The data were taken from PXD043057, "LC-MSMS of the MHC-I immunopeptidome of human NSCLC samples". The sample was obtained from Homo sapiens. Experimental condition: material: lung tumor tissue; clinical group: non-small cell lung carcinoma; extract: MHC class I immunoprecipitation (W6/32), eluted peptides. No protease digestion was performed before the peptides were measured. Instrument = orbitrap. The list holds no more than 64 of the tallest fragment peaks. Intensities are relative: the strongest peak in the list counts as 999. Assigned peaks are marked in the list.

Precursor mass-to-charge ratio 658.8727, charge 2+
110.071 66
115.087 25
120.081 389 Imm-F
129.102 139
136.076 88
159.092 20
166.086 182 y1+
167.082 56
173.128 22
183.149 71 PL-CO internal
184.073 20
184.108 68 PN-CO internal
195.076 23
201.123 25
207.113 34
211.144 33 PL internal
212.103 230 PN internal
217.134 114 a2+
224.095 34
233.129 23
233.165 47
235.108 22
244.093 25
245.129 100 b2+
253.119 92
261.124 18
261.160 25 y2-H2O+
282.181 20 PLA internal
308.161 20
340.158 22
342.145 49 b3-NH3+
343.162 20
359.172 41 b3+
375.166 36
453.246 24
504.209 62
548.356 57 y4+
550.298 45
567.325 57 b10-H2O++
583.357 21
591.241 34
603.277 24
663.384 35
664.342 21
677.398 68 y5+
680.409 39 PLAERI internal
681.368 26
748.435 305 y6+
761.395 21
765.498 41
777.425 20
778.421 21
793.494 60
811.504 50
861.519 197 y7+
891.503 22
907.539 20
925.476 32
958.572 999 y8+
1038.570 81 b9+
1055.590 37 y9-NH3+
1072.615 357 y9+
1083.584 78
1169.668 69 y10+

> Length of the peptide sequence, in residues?
Residues: 11.

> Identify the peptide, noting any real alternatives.
* FPNPLAERIIF, secure

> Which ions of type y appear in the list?
y1, y4, y5, y6, y7, y8, y9 and y10.